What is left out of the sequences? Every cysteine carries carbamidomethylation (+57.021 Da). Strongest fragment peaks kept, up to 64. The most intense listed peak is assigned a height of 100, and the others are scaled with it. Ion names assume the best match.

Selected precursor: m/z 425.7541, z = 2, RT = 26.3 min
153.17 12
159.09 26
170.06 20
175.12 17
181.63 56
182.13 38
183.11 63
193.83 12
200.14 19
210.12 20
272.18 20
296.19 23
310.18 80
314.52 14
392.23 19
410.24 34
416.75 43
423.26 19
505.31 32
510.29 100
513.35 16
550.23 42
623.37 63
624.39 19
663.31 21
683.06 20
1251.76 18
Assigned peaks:
310.18 y2 +YK
423.26 y3 +L
510.29 y4 +S
623.37 y5 +L
210.12 b2-H2O
410.24 b4-H2O
200.14 a2
416.75 precursor-H2O++
Putative peptide: QVLSLYK
ID confidence: firm
Calculated mass: 849.4960 Da
Error: -2.8 ppm
Cleavages seen: 4 of 6
Source protein: Protein ISD11 (ISD11, Q6Q560)
Protein positions: 11-17
Precursor neutral mass: 849.494 Da
Order not fixed by the main ion series: Q1-V2, Y6-K7

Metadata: The sample was sourced from Saccharomyces cerevisiae. Experimental condition: strain: BY4741; material: isolated vacuoles; genotype: vps35 deletion; time: stationary phase. Cleavage enzyme: trypsin. The measurements used Orbitrap Eclipse as the mass spectrometer and HCD for fragmentation.